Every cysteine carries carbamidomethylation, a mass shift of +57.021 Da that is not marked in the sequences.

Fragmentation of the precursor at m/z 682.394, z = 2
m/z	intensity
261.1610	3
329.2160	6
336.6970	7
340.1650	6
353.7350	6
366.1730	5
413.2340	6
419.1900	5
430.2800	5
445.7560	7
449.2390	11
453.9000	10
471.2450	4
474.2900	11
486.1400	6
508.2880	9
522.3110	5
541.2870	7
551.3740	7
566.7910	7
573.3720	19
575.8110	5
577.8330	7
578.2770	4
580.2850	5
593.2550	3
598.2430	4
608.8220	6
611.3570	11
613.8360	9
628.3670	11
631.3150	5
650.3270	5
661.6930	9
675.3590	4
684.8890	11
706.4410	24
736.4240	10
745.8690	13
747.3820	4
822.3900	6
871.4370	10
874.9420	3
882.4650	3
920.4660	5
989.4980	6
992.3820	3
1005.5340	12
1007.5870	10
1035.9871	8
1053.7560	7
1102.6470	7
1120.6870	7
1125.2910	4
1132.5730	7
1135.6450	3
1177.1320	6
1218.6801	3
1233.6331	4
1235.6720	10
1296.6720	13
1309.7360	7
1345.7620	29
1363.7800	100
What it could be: {"KDLATVYVDVLK": 0.98}
Modified residues: none
Theoretical neutral mass: 1362.7759 Da
Bond coverage: 6 of 11
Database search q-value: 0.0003
Stretches of unproven order: D2-L3, A4-V6, V10-K12
Peak assignments:
329.2160 → a3
445.7560 → b8++
474.2900 → y4
573.3720 → y5
628.3670 → b6
736.4240 → y6
1005.5340 → b9
1007.5870 → y9
1102.6470 → y10-H2O
1218.6801 → y11-NH3
1235.6720 → y11
1363.7800 → precursor

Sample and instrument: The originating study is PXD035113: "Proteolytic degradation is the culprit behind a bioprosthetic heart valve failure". The material is from Homo sapiens. Protein digestion was performed with trypsin. The measurements were made on maXis.